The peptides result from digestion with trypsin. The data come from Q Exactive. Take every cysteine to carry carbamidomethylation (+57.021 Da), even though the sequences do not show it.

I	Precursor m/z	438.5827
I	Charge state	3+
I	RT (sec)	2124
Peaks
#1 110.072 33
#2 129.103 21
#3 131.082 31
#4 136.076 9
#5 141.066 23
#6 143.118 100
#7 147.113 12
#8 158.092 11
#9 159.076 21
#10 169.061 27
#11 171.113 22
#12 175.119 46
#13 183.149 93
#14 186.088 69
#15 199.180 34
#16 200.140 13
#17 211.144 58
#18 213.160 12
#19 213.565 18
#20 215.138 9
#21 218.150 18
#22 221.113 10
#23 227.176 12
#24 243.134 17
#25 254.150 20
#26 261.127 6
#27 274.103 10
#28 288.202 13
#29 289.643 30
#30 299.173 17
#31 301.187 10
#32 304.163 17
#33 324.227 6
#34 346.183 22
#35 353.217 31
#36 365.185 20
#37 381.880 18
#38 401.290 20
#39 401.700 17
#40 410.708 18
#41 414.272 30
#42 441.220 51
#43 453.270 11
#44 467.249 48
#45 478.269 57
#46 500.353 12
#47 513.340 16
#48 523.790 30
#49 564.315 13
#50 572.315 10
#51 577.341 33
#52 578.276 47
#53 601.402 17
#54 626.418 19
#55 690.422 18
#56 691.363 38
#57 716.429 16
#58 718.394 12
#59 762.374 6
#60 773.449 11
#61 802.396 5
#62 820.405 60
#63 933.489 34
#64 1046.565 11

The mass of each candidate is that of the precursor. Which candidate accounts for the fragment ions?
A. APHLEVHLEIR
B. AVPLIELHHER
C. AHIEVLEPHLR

Candidate B. Matched b and y fragment ions: 2 for A, 16 for B and 2 for C.

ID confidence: near certain
Peak assignments: 110.072 (imm. H) | 143.118 (a2) | 158.092 (y1-NH3) | 171.113 (b2) | 175.119 (y1) | 183.149 (internal-PL-CO) | 199.180 (internal-LI-CO) | 211.144 (internal-PL) | 215.138 (internal-IE-CO) | 221.113 (y3^2) | 227.176 (internal-LI) | 243.134 (internal-IE) | 289.643 (y4^2) | 304.163 (y2) | 324.227 (internal-PLI) | 346.183 (y5^2) | 381.880 (y9^3) | 401.700 (y6-H2O^2) | 410.708 (y6^2) | 441.220 (y3) | 453.270 (internal-PLIE) | 467.249 (y7^2) | 523.790 (y8^2) | 572.315 (y9^2) | 578.276 (y4) | 691.363 (y5) | 802.396 (y6-H2O) | 820.405 (y6) | 933.489 (y7) | 1046.565 (y8)